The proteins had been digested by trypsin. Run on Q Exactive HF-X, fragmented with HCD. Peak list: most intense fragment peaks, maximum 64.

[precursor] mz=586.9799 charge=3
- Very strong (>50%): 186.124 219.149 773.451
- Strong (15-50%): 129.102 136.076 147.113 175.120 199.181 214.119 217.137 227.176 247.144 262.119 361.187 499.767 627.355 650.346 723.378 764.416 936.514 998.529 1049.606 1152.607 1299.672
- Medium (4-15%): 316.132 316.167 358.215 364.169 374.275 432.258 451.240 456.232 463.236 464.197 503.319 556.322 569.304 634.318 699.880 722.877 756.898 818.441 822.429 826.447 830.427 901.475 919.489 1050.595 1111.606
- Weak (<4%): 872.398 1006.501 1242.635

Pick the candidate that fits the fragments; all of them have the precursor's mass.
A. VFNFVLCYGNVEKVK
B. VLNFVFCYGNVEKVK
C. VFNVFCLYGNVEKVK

(C)

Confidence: firm, 99%
Fragment matches: y1+ at 147.11; y3+ at 374.28; y4+ at 503.32; y7+ at 773.45; y8+ at 936.51; y9+ at 1049.61; y10+ at 1152.61; y11+ at 1299.67; y11++ at 650.35; y12++ at 699.88; y13++ at 756.90; y14++ at 830.43; b2+ at 247.14; b3+ at 361.19; y1-H2O+ at 129.10; y8-NH3+ at 919.49; a2+ at 219.15; int. NV-CO at 186.12; int. NV at 214.12; int. FN at 262.12; int. FCL at 364.17; int. VFCL at 463.24; int. NVFC at 464.20; imm(Y) at 136.08
Probably mixed in: LLMLQNALTTMLPHHAGLNPR, charge 4, m/z 586.07; its peaks: y1+ at 175.12; b2+ at 227.18; b3+ at 358.22; y5+ at 556.32; y6+ at 627.36; y7+ at 764.42; y8+ at 901.48; y9+ at 998.53; y10+ at 1111.61